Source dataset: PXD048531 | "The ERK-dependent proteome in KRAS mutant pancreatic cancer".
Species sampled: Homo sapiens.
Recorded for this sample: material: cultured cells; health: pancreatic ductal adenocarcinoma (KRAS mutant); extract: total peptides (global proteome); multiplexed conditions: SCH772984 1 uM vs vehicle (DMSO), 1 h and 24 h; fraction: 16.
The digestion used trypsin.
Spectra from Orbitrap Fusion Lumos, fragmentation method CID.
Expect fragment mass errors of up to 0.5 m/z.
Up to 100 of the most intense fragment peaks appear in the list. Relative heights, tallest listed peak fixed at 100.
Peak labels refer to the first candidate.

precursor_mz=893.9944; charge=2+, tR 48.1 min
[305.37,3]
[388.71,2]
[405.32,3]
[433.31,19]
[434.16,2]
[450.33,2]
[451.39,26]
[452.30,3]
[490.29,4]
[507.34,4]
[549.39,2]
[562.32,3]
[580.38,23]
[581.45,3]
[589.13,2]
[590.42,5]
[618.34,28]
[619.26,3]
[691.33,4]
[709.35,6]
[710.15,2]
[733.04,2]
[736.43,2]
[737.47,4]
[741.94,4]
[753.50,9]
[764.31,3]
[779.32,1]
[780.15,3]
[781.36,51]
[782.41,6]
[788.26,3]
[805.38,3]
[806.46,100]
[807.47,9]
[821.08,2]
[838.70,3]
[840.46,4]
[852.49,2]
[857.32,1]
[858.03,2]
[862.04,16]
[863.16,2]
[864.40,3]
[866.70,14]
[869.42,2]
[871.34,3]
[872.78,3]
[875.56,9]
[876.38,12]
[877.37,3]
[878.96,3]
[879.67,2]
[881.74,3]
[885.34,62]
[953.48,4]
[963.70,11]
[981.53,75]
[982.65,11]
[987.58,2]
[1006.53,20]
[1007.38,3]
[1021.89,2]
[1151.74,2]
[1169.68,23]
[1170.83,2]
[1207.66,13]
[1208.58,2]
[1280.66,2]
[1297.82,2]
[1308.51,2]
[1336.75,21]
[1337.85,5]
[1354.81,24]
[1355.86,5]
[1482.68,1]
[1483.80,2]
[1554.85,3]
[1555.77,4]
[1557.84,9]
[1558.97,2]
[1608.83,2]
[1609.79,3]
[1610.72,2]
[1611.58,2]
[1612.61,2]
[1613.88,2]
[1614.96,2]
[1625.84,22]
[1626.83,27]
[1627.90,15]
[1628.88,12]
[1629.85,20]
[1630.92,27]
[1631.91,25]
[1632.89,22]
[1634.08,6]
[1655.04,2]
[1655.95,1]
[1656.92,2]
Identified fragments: 451.39 y1, 580.38 y2, 709.35 y3, 806.46 y4, 1006.53 y6, 1169.68 y7, 1354.81 y9, 433.31 b1, 490.29 b2, 618.34 b3, 781.36 b4, 981.53 b6, 1207.66 b8, 562.32 y2-H2O, 691.33 y3-H2O, 875.56 y5-H2O, 764.31 b4-NH3, 405.32 a1, 590.42 a3, 753.50 a4, 1336.75 b9 or y9-H2O, 885.34 precursor-H2O 2+, 434.16 b1 isotope, 452.30 y1 isotope, 581.45 y2 isotope, 619.26 b3 isotope, 782.41 b4 isotope, 807.47 y4 isotope, 982.65 b6 isotope, 1007.38 y6 isotope, 1170.83 y7 isotope, 1208.58 b8 isotope, 1355.86 y9 isotope
Likeliest peptide: (tmtpro)-QGQYLSPEEK(tmtpro)
Chance of being right: 99%
Chemical formula: C67[13C]14H129N15[15N]4O25
Error: -0.9 ppm
Explained intensity: 61%
Bonds covered: 8 of 9
Species: Homo sapiens
Neutral mass: 1785.974 Da
Order not shown by the fragments: L5-S6